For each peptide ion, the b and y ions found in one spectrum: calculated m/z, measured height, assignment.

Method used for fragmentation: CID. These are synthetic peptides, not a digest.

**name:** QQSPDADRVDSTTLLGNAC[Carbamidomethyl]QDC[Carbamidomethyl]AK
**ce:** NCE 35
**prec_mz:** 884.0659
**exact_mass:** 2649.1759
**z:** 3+
mass	Height	ion
1752.789	1	y16
1684.814	1	b16
1653.721	1	y15
1538.694	6	y14
1514.708	1	b14
1451.662	2	y13
1350.614	5	y12
1300.576	1	b12
1261.566	2	y23(2+)
1252.542	12	b23(2+)
1249.566	5	y11
1199.529	1	b11
1197.537	29	y22(2+)
1154.021	9	y21(2+)
1136.482	26	y10
1112.497	2	b10
1105.494	9	y20(2+)
1079.495	11	b20(2+)
1047.981	15	y19(2+)
1023.398	100	y9
1015.466	6	b19(2+)
1012.462	9	y18(2+)
997.470	4	b9
966.377	23	y8
954.949	7	y17(2+)
935.451	10	b18(2+)
899.932	2	b17(2+)
898.401	1	b8
852.334	47	y7
842.910	17	b16(2+)
827.364	8	y15(2+)
814.400	17	b15(2+)
781.297	28	y6
757.858	14	b14(2+)
742.300	6	b7
726.334	5	y13(2+)
701.316	4	b13(2+)
675.811	6	y12(2+)
627.273	1	b6
625.287	2	y11(2+)
621.266	10	y5
600.268	1	b11(2+)
568.745	10	y10(2+)
556.752	3	b10(2+)
556.236	3	b5
512.203	4	y9(2+)
499.239	4	b9(2+)
493.208	5	y4
483.692	2	y8(2+)
441.209	3	b4
378.181	4	y3
344.156	2	b3
311.137	3	y5(2+)
257.124	1	b2
$$$$

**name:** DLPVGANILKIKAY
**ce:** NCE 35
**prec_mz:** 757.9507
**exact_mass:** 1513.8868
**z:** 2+
mass	Height	ion
1333.820	1	b13
1286.783	4	y12
1262.783	3	b12
1189.730	2	y11
1134.688	33	b11
1090.662	13	y10
1033.641	3	y9
1021.604	5	b10
962.603	7	y8
893.509	9	b9
848.560	3	y7
780.425	6	b8
735.476	11	y6
700.437	30	y13(2+)
667.414	50	b13(2+)
667.341	50	b7
643.895	100	y12(2+)
631.895	8	b12(2+)
622.392	10	y5
595.369	1	y11(2+)
567.848	1	b11(2+)
553.298	24	b6
545.835	3	y10(2+)
511.306	1	b10(2+)
494.297	6	y4
482.261	1	b5
425.239	2	b4
381.213	10	y3
326.171	2	b3
253.118	1	y2
229.118	1	b2
$$$$

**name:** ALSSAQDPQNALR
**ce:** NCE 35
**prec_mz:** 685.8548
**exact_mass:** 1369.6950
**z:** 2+
mass	Height	ion
1196.591	20	b12
1186.581	12	y11
1099.549	11	y10
1083.506	12	b11
1012.517	25	y9
1012.469	25	b10
941.480	71	y8
898.427	5	b9
813.421	78	y7
770.368	1	b8
698.394	100	y6
673.315	49	b7
650.336	2	y12(2+)
601.342	3	y5
593.794	58	y11(2+)
558.288	22	b6
550.278	15	y10(2+)
506.762	5	y9(2+)
473.283	10	y4
471.244	5	y8(2+)
430.230	15	b5
407.214	1	y7(2+)
359.240	11	y3
359.193	11	b4
349.701	1	y6(2+)
288.203	12	y2
272.160	4	b3
$$$$

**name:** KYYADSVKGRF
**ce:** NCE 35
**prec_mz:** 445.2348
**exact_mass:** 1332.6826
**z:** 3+
mass	Height	ion
1042.532	1	y9
955.488	1	b8
879.468	2	y8
827.393	1	b7
808.431	1	y7
728.325	1	b6
693.404	2	y6
641.293	6	b5
606.372	1	y5
603.301	100	y10(2+)
526.266	1	b4
521.769	41	y9(2+)
507.304	9	y4
506.759	1	b9(2+)
478.248	1	b8(2+)
455.229	1	b3
440.238	1	y8(2+)
414.200	1	b7(2+)
404.719	2	y7(2+)
379.209	9	y3
347.206	36	y6(2+)
322.187	1	y2
321.150	1	b5(2+)
303.690	1	y5(2+)
292.166	1	b2
263.637	1	b4(2+)
254.156	3	y4(2+)
228.118	1	b3(2+)
190.108	1	y3(2+)
166.086	1	y1
146.586	1	b2(2+)
$$$$

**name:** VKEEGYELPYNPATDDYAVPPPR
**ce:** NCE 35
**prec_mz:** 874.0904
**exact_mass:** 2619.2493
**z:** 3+
mass	Height	ion
1914.923	1	y17
1575.744	1	y14
1490.716	1	b13
1419.679	1	b12
1412.680	1	y13
1322.626	6	b11
1298.638	3	y12
1223.576	2	b22(2+)
1208.583	7	b10
1201.585	1	y11
1175.050	1	b21(2+)
1132.529	2	y20(2+)
1130.548	3	y10
1126.523	5	b20(2+)
1077.997	100	b19(2+)
1068.008	1	y19(2+)
1045.520	1	b9
1029.500	6	y9
992.944	9	b17(2+)
948.467	22	b8
914.473	2	y8
911.413	1	b16(2+)
893.444	2	y16(2+)
853.899	5	b15(2+)
836.902	14	y15(2+)
835.383	4	b7
799.446	8	y7
796.386	2	b14(2+)
745.862	2	b13(2+)
710.343	3	b12(2+)
706.341	4	b6
661.817	2	b11(2+)
649.822	6	y12(2+)
636.383	10	y6
604.795	1	b10(2+)
601.296	1	y11(2+)
565.777	10	y10(2+)
565.346	10	y5
543.277	1	b5
523.264	1	b9(2+)
515.254	1	y9(2+)
486.256	1	b4
474.737	1	b8(2+)
466.277	84	y4
418.195	1	b7(2+)
400.227	1	y7(2+)
369.224	3	y3
357.213	1	b3
283.176	1	y5(2+)
272.172	1	y2
272.142	1	b5(2+)
$$$$

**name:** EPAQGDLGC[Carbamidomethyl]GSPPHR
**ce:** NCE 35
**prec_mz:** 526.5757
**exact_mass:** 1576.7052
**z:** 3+
mass	Height	ion
1072.436	1	b11
985.404	1	b10
928.383	1	b9
867.389	1	y8
810.368	1	y7
768.352	1	b8
724.839	3	y14(2+)
711.331	1	b7
702.304	1	b14(2+)
676.312	18	y13(2+)
650.337	1	y6
640.794	11	y12(2+)
598.247	1	b6
593.315	1	y5
576.764	100	y11(2+)
548.254	8	y10(2+)
506.283	6	y4
490.740	10	y9(2+)
434.198	10	y8(2+)
426.198	1	b4
409.231	5	y3
405.687	2	y7(2+)
325.672	2	y6(2+)
312.178	1	y2
298.140	1	b3
297.161	4	y5(2+)
253.645	11	y4(2+)
205.119	1	y3(2+)
175.119	1	y1
$$$$

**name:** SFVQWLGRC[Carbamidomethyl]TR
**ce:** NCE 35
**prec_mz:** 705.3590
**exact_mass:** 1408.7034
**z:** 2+
mass	Height	ion
1235.599	58	b10
1175.610	1	y9
1134.551	18	b9
1076.542	13	y8
974.521	50	b8
948.483	17	y7
818.420	4	b7
762.404	21	y6
761.398	26	b6
661.843	53	y10(2+)
649.320	86	y5
648.314	100	b5
618.303	8	b10(2+)
592.298	17	y4
588.309	47	y9(2+)
567.779	16	b9(2+)
538.775	37	y8(2+)
474.745	38	y7(2+)
462.235	24	b4
436.197	58	y3
381.706	4	y6(2+)
334.176	41	b3
325.164	3	y5(2+)
276.167	15	y2
235.108	59	b2
$$$$

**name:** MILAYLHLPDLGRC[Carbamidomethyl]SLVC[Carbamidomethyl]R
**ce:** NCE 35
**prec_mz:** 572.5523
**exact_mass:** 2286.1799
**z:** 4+
mass	Height	ion
1022.035	1	y17(2+)
1007.487	1	y8
955.543	3	b8
950.466	1	y7
929.974	4	y15(2+)
927.492	1	b16(2+)
848.443	3	y14(2+)
842.459	6	b7
827.434	1	b14(2+)
794.365	2	y6
791.901	17	y13(2+)
747.419	1	b13(2+)
723.371	22	y12(2+)
705.400	3	b6
669.368	1	b12(2+)
666.829	35	y11(2+)
651.686	1	b17(3+)
640.857	1	b11(2+)
634.334	1	y5
618.664	4	b16(3+)
618.303	4	y10(2+)
592.316	2	b5
584.315	2	b10(2+)
565.964	7	y14(3+)
560.789	100	y9(2+)
551.958	1	b14(3+)
547.302	1	y4
528.270	20	y13(3+)
504.247	2	y8(2+)
498.615	1	b13(3+)
482.583	5	y12(3+)
478.275	11	b8(2+)
444.889	13	y11(3+)
434.218	2	y3
429.253	8	b4
421.733	5	b7(2+)
412.538	1	y10(3+)
397.686	1	y6(2+)
374.195	1	y9(3+)
358.216	18	b3
336.501	1	y8(3+)
335.150	1	y2
317.493	1	y7(3+)
274.155	1	y4(2+)
245.132	72	b2
175.119	1	y1
$$$$